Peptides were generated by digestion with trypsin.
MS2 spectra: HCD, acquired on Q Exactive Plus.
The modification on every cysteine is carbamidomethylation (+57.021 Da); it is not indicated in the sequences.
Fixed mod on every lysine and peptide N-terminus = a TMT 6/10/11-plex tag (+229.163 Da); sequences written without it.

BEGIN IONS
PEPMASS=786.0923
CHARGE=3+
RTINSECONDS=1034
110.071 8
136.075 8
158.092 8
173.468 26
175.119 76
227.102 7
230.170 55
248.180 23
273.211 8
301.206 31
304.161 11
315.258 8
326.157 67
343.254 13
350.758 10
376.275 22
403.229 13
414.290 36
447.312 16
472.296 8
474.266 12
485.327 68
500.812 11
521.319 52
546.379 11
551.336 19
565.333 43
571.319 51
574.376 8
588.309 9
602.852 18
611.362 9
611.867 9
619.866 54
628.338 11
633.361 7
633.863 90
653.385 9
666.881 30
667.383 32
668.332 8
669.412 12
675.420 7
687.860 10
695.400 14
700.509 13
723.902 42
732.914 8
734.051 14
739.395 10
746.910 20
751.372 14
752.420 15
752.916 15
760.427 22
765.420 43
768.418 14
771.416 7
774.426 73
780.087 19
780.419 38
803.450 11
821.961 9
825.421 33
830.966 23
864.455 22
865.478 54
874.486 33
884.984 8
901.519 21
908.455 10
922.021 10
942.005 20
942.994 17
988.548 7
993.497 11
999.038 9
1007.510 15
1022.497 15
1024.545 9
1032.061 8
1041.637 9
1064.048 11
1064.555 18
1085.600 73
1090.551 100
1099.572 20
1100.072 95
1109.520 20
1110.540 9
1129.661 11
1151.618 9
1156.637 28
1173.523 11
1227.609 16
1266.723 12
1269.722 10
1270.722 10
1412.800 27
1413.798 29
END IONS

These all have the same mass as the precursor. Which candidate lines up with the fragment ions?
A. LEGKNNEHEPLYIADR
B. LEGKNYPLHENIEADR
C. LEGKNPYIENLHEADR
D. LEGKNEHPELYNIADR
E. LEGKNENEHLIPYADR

Selected: D, LEGKNEHPELYNIADR.

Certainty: very high, 99%
Annotated peaks: 110.071 imm(H) | 136.075 imm(Y) | 158.092 y1-NH3 | 175.119 y1 | 230.170 tag ion | 315.258 a1 | 343.254 b1 | 472.296 b2 | 474.266 y4 | 500.812 b5^2+ | 565.333 b6^2+ | 588.309 y5 | 633.863 b7^2+ | 746.910 b9^2+ | 751.372 y6 | 780.087 prec-H2O^3+ | 780.419 prec-NH3^3+ | 803.450 b10^2+ | 864.455 y7 | 884.984 b11^2+ | 942.005 b12^2+ | 942.994 y14^2+ | 993.497 y8 | 1007.510 y15^2+ | 1090.551 y9 | 1129.661 b6 | 1227.609 y10 | 1266.723 b7
Probably co-isolated: AIAPSPEEVAK (2+, m/z 785.47): 376.275 y1 | 414.290 b2 | 447.312 y2 | 485.327 b3 | 546.379 y3 | 669.412 b5 | 675.420 y4 | 901.519 y6 | 988.548 y7 | 1024.545 b8 | 1085.600 y8 | 1156.637 y9 | 1269.722 y10